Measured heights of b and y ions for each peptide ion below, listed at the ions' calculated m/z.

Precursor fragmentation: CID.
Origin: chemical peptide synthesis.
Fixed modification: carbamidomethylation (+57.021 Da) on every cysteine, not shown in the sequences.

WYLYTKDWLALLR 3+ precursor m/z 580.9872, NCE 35
696.406 | 100% [y11++]; 639.864 | 36% [y10++]; 472.324 | 32% [y4]
777.938 | 15% [y12++]; 350.150 | 12% [b2]; 401.287 | 11% [y3]
558.332 | 8% [y9++]; 635.319 | 8% [b9++]; 626.297 | 7% [b4]
463.234 | 6% [b3]; 585.408 | 5% [y5]; 288.203 | 3% [y2]
507.808 | 3% [y8++]; 727.345 | 3% [b5]; 175.119 | 2% [y1]
293.208 | 2% [y5++]; 485.737 | 2% [b7++]; 670.837 | 2% [b10++]
771.488 | 2% [y6]; 886.515 | 2% [y7]; 783.921 | 1% [b12++]
970.467 | 1% [b7]; 1156.546 | 1% [b8]

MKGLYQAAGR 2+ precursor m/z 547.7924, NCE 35
835.442 | 100% [y8]; 665.337 | 38% [y6]; 502.273 | 18% [y5]
482.272 | 17% [y9++]; 418.225 | 14% [y8++]; 260.143 | 11% [b2]
778.421 | 8% [y7]; 374.215 | 7% [y4]; 430.248 | 6% [b4]
593.312 | 6% [b5]; 721.370 | 4% [b6]; 963.537 | 4% [y9]
303.178 | 3% [y3]; 792.407 | 3% [b7]; 863.444 | 3% [b8]
175.119 | 2% [y1]; 232.140 | 2% [y2]; 317.164 | 2% [b3]
920.466 | 2% [b9]; 460.737 | 1% [b9++]

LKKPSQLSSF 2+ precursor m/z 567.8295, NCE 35
485.290 | 100% [b9++]; 893.473 | 54% [y8]; 765.378 | 52% [y7]
242.186 | 27% [b2]; 795.509 | 25% [b7]; 882.541 | 22% [b8]
441.774 | 21% [b8++]; 253.118 | 16% [y2]; 511.287 | 14% [y9++]
467.334 | 12% [b4]; 682.425 | 12% [b6]; 370.281 | 11% [b3]
554.366 | 9% [b5]; 166.086 | 8% [y1]; 453.234 | 8% [y4]
969.573 | 7% [b9]; 340.150 | 5% [y3]; 398.258 | 5% [b7++]
447.240 | 4% [y8++]; 668.325 | 4% [y6]; 277.687 | 2% [b5++]
581.293 | 2% [y5]; 341.716 | 1% [b6++]; 1021.568 | 1% [y9]

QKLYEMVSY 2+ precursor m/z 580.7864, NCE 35
269.113 | 100% [y2]; 892.460 | 92% [b7]; 490.250 | 32% [b8++]
499.222 | 24% [y4]; 979.492 | 24% [b8]; 182.081 | 21% [y1]
628.265 | 16% [y5]; 793.391 | 16% [b6]; 368.182 | 13% [y3]
516.757 | 13% [y8++]; 533.308 | 13% [b4]; 446.733 | 11% [b7++]
662.351 | 11% [b5]; 791.328 | 8% [y6]; 904.412 | 8% [y7]
370.245 | 5% [b3]

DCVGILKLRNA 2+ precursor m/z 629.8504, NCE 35
572.337 | 100% [y10++]; 714.462 | 63% [y6]; 884.568 | 60% [y8]
601.378 | 49% [y5]; 473.283 | 35% [y4]; 492.322 | 26% [y9++]
528.305 | 21% [b9++]; 432.155 | 20% [b4]; 585.327 | 19% [b10++]
442.787 | 16% [y8++]; 545.239 | 16% [b5]; 360.199 | 15% [y3]
276.065 | 13% [b2]; 827.546 | 11% [y7]; 983.636 | 11% [y9]
658.323 | 9% [b6]; 899.502 | 9% [b8]; 375.133 | 5% [b3]
414.277 | 4% [y7++]; 1055.603 | 3% [b9]; 357.735 | 2% [y6++]
786.418 | 1% [b7]

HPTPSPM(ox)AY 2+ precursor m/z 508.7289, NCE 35
418.192 | 100% [b8++]; 835.377 | 73% [b8]; 764.340 | 59% [b7]
497.206 | 35% [y4]; 382.673 | 34% [b7++]; 253.118 | 31% [y2]
182.081 | 29% [y1]; 520.251 | 27% [b5]; 235.119 | 11% [b2]
681.291 | 8% [y6]; 336.167 | 7% [b3]; 782.339 | 6% [y7]
400.154 | 3% [y3]; 617.304 | 2% [b6]

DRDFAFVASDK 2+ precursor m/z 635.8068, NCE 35
578.293 | 100% [y10++]; 851.405 | 23% [b7]; 1124.501 | 22% [b10]
922.442 | 19% [b8]; 420.209 | 14% [y4]; 1009.474 | 13% [b9]
752.336 | 12% [b6]; 349.172 | 10% [y3]; 519.277 | 8% [y5]
605.268 | 7% [b5]; 884.451 | 7% [y8]; 262.140 | 5% [y2]
387.162 | 5% [b3]; 666.346 | 5% [y6]; 999.478 | 5% [y9]
737.383 | 3% [y7]; 272.135 | 2% [b2]; 534.231 | 2% [b4]
426.206 | 1% [b7++]

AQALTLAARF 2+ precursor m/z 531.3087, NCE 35
448.769 | 100% [b9++]; 862.515 | 35% [y8]; 678.393 | 30% [y6]
464.262 | 25% [y4]; 393.224 | 18% [y3]; 577.346 | 16% [y5]
791.477 | 15% [y7]; 271.140 | 14% [b3]; 384.224 | 13% [b4]
598.356 | 13% [b6]; 896.531 | 13% [b9]; 200.103 | 12% [b2]
485.272 | 11% [b5]; 322.187 | 8% [y2]; 669.393 | 8% [b7]
740.430 | 5% [b8]; 166.086 | 3% [y1]; 495.790 | 3% [y9++]
431.761 | 2% [y8++]; 339.700 | 1% [y6++]

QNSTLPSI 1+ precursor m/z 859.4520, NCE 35
544.273 | 100% [b5]; 316.187 | 26% [y3]; 728.357 | 9% [b7]
429.271 | 7% [y4]; 641.325 | 7% [b6]; 330.141 | 3% [b3]
431.188 | 3% [b4]; 617.350 | 3% [y6]; 530.318 | 2% [y5]

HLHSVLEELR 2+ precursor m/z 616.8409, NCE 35
982.532 | 100% [y8]; 251.150 | 37% [b2]; 845.473 | 28% [y7]
491.769 | 26% [y8++]; 548.311 | 14% [y9++]; 945.479 | 12% [b8]
288.203 | 11% [y2]; 659.372 | 10% [y5]; 687.394 | 8% [b6]
758.441 | 7% [y6]; 546.288 | 6% [y4]; 417.246 | 5% [y3]
574.310 | 5% [b5]; 1095.616 | 4% [y9]; 388.209 | 3% [b3]
816.436 | 3% [b7]; 330.190 | 2% [y5++]; 475.241 | 2% [b4]
529.785 | 2% [b9++]; 1058.563 | 2% [b9]

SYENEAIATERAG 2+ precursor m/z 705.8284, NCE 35
604.305 | 100% [y6]; 632.794 | 66% [b11++]; 668.312 | 46% [b12++]
533.268 | 45% [y5]; 788.426 | 32% [y8]; 807.352 | 30% [b7]
717.389 | 27% [y7]; 623.231 | 22% [b5]; 432.220 | 20% [y4]
878.389 | 17% [b8]; 1031.512 | 12% [y10]; 303.178 | 10% [y3]
694.268 | 10% [b6]; 580.781 | 8% [y11++]; 662.312 | 8% [y12++]
979.437 | 8% [b9]; 1160.554 | 8% [y11]; 917.469 | 7% [y9]
1108.479 | 6% [b10]; 459.238 | 5% [y9++]; 251.103 | 4% [b2]
494.188 | 4% [b4]; 516.259 | 4% [y10++]; 380.145 | 3% [b3]
359.198 | 2% [y7++]; 1264.580 | 2% [b11]

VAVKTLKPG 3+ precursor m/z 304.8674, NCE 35
407.263 | 100% [y8++]; 371.745 | 77% [y7++]; 398.276 | 30% [b4]
171.113 | 15% [b2]; 258.163 | 6% [y5++]; 515.319 | 6% [y5]
414.271 | 5% [y4]; 322.211 | 4% [y6++]; 173.092 | 3% [y2]
250.166 | 3% [b5++]; 270.181 | 1% [b3]

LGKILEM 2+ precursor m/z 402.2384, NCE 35
654.419 | 100% [b6]; 150.058 | 46% [y1]; 690.385 | 39% [y6]
525.376 | 34% [b5]; 633.364 | 18% [y5]; 327.713 | 15% [b6++]
392.185 | 12% [y3]; 279.101 | 11% [y2]; 412.292 | 8% [b4]
171.113 | 6% [b2]; 299.208 | 6% [b3]; 505.269 | 3% [y4]
263.192 | 2% [b5++]; 345.696 | 2% [y6++]; 317.186 | 1% [y5++]

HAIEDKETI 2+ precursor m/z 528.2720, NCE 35
462.725 | 100% [b8++]; 847.441 | 60% [y7]; 209.103 | 54% [b2]
451.230 | 33% [b4]; 233.150 | 28% [y2]; 734.357 | 25% [y6]
412.201 | 22% [b7++]; 566.257 | 19% [b5]; 823.394 | 19% [b7]
918.478 | 19% [y8]; 694.352 | 16% [b6]; 322.187 | 15% [b3]
490.287 | 11% [y4]; 605.314 | 7% [y5]; 924.442 | 7% [b8]
459.743 | 5% [y8++]; 283.632 | 4% [b5++]; 226.119 | 2% [b4++]
362.192 | 2% [y3]